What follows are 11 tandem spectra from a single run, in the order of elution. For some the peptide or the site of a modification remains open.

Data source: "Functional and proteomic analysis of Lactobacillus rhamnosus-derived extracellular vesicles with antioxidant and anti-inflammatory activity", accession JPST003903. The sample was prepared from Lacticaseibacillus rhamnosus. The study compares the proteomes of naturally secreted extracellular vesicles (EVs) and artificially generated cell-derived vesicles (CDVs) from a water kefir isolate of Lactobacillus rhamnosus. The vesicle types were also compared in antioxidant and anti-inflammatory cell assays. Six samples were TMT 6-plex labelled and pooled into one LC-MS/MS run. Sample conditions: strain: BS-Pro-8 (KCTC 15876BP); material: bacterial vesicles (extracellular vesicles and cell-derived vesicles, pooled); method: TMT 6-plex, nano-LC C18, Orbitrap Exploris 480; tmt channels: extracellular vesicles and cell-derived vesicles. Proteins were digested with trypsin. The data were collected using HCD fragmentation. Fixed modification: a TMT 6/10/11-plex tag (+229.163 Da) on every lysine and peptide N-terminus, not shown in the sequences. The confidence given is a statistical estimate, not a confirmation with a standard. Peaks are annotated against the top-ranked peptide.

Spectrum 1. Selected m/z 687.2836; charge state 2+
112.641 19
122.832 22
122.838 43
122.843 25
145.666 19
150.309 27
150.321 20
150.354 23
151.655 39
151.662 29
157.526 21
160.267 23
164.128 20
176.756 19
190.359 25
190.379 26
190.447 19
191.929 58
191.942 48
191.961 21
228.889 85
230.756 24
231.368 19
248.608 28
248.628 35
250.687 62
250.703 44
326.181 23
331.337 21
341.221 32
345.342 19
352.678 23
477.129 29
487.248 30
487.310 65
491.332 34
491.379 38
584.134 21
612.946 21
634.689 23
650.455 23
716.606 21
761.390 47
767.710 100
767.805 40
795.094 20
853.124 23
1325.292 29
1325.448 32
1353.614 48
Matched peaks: none made
Candidate peptides: unassigned

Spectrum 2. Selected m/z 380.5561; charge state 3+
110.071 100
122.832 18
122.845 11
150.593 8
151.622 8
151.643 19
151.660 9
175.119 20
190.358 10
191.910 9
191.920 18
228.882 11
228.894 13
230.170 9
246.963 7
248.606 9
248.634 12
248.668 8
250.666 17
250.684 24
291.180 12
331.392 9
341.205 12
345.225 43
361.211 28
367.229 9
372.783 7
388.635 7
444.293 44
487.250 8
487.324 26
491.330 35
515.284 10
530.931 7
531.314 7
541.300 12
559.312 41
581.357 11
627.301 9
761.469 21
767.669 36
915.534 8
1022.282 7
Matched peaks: 175.119 is y1, 345.225 is y3, 444.293 is y4, 581.357 is y5, 291.180 is y5^2, 361.211 is b1, 559.312 is b3, 541.300 is b3-H2O, 531.314 is a3, 110.071 is immonium H, 230.170 is intact tag
Candidate peptides:
1. MPTHVGLR [75%]

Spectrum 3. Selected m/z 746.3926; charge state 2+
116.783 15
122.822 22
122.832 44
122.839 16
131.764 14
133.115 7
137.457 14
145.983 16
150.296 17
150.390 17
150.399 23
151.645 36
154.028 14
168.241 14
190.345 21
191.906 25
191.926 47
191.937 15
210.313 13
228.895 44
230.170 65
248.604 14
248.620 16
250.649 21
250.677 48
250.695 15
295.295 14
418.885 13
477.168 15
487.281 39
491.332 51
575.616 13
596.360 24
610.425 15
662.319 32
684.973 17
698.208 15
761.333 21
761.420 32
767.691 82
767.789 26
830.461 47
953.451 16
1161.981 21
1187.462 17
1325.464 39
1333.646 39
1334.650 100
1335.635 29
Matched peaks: 596.360 is y3, 830.461 is y5, 662.319 is b4, 953.451 is b7, 230.170 is intact tag
Candidate peptides:
1. SETDAYGYK [25%]

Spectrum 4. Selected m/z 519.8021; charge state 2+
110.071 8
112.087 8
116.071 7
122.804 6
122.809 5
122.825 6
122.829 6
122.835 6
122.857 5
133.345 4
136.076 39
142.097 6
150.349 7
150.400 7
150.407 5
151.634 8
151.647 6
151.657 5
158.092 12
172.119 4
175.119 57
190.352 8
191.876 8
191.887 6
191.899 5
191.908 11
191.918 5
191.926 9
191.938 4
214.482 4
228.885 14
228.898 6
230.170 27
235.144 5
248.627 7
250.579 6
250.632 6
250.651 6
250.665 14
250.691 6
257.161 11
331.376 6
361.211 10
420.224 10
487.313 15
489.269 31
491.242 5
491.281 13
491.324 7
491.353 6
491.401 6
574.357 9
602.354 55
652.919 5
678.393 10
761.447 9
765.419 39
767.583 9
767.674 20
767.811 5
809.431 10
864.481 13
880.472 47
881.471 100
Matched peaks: none made
Candidate peptides: not identified

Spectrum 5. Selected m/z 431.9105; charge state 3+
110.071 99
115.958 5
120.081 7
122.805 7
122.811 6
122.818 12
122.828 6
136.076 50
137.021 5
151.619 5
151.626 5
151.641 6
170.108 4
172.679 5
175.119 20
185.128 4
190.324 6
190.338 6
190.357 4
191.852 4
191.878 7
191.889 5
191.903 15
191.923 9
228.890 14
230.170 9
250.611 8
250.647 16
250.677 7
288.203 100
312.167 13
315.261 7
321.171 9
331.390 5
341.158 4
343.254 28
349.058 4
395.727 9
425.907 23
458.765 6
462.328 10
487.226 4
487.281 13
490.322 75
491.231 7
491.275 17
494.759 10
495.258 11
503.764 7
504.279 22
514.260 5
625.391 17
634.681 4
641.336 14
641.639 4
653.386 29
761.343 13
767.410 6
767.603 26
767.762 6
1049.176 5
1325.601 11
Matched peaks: 175.119 is y1, 288.203 is y2, 504.279 is y4, 641.336 is y5, 321.171 is y5^2, 343.254 is b1, 490.322 is b2, 653.386 is b3, 395.727 is b4^2, 503.764 is b6^2, 312.167 is y5-H2O^2, 494.759 is b6-H2O^2, 315.261 is a1, 462.328 is a2, 625.391 is a3, 425.907 is prec-H2O^3, 110.071 is immonium H, 120.081 is immonium F, 136.076 is immonium Y, 230.170 is intact tag, 495.258 is b6-H2O^2 iso1
Candidate peptides:
1. LFYHTDIR [85%]
Error: +1.3 ppm | Bonds covered: 6 of 7

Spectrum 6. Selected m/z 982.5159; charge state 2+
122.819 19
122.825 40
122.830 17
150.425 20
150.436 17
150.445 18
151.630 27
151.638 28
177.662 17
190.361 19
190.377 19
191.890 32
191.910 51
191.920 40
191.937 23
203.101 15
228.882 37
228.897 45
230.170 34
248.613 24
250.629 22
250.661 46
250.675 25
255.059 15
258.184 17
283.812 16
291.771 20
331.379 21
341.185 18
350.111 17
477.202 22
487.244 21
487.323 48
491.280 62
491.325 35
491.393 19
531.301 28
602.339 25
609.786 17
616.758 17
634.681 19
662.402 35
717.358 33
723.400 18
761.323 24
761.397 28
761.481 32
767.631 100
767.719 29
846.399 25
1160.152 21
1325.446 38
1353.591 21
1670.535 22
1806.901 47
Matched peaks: 662.402 is y4, 531.301 is b3, 602.339 is b4, 717.358 is b5, 846.399 is b6, 230.170 is intact tag
Candidate peptides:
1. DSVADEVELDNATK [55%]

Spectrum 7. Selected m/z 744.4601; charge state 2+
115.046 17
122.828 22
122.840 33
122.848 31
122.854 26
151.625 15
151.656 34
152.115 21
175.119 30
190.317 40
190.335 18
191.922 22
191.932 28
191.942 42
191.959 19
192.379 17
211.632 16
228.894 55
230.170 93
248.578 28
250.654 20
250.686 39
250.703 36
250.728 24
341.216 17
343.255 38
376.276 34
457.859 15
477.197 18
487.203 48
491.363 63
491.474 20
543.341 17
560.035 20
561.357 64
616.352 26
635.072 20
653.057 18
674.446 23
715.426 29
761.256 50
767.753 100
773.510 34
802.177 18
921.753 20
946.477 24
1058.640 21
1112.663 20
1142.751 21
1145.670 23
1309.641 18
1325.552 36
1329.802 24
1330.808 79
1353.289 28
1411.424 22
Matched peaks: 376.276 is y1, 561.357 is y4, 674.446 is y5, 773.510 is y6, 1058.640 is y9, 1145.670 is y10, 343.255 is b1, 616.352 is b4, 715.426 is b5, 1112.663 is b10, 230.170 is intact tag
Candidate peptides:
1. LSGEVVIGGAK [85%]
Error: -4.6 ppm | Bonds covered: 7 of 10

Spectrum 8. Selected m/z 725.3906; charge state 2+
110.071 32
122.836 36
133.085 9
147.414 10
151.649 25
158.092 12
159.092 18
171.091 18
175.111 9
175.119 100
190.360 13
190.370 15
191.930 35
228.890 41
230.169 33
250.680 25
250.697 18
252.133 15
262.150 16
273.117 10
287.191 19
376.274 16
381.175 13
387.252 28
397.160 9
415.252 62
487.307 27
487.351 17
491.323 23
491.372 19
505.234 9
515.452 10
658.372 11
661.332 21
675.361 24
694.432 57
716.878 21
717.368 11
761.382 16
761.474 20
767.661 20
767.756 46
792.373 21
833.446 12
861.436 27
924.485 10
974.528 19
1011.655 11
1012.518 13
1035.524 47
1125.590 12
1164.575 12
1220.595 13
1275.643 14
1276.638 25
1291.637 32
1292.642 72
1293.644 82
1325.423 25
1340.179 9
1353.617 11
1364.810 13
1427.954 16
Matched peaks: 175.119 is y1, 1035.524 is y8, 287.191 is b1, 415.252 is b2, 675.361 is b4, 861.436 is b5, 974.528 is b6, 1275.643 is b9, 158.092 is y1-NH3, 273.117 is y2-NH3, 387.252 is a2, 833.446 is a5, 716.878 is prec-NH3^2, 159.092 is immonium W, 230.169 is intact tag
Candidate peptides:
1. GQPYWLSVDR [80%]

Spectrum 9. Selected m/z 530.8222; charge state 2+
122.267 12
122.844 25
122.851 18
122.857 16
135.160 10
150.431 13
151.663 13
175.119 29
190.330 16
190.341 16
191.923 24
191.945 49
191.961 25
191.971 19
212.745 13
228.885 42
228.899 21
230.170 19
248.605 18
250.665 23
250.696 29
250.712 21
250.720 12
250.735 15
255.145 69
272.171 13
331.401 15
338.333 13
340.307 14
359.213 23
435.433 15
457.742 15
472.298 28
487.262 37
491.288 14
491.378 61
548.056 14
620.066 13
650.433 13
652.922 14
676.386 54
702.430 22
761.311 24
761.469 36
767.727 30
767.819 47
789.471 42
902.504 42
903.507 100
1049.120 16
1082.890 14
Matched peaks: 175.119 is y1, 272.171 is y2, 702.430 is y6, 359.213 is b1, 472.298 is b2, 676.386 is b4, 789.471 is b5, 255.145 is y2-NH3, 230.170 is intact tag
Candidate peptides:
1. ELFGLPR [55%]

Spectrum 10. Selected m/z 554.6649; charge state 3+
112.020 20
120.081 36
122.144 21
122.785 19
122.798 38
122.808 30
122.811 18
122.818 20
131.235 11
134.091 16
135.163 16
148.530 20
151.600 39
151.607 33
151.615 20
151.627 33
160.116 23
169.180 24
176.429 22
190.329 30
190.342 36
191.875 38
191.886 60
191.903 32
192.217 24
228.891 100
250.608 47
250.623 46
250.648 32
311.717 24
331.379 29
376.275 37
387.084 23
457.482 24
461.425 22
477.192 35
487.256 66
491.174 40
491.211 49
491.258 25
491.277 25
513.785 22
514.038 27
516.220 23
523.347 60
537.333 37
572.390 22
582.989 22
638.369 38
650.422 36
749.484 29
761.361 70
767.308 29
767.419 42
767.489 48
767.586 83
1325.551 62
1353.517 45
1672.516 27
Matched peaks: 376.275 is y1, 523.347 is y2, 638.369 is y3, 537.333 is b3, 650.422 is b4, 749.484 is b5, 120.081 is immonium F
Candidate peptides:
1. HIGIVFQDFK [90%]
Error: +1.3 ppm | Bonds covered: 6 of 9

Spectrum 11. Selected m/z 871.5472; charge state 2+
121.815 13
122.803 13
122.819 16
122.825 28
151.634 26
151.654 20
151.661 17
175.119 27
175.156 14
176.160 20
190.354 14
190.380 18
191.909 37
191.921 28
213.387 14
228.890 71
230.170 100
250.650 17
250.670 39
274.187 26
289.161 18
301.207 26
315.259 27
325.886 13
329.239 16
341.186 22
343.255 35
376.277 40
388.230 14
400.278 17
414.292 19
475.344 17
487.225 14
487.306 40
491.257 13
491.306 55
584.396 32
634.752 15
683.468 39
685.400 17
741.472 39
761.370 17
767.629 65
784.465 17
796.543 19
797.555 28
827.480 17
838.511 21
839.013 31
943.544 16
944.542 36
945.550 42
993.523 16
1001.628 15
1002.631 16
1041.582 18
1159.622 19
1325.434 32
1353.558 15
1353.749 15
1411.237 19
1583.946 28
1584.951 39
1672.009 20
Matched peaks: 376.277 is y1, 475.344 is y2, 1001.628 is y7, 343.255 is b1, 400.278 is b2, 741.472 is b5, 1041.582 is b8, 315.259 is a1, 230.170 is intact tag, 1002.631 is y7 iso1
Candidate peptides:
1. IGILDGDQIIVK [70%]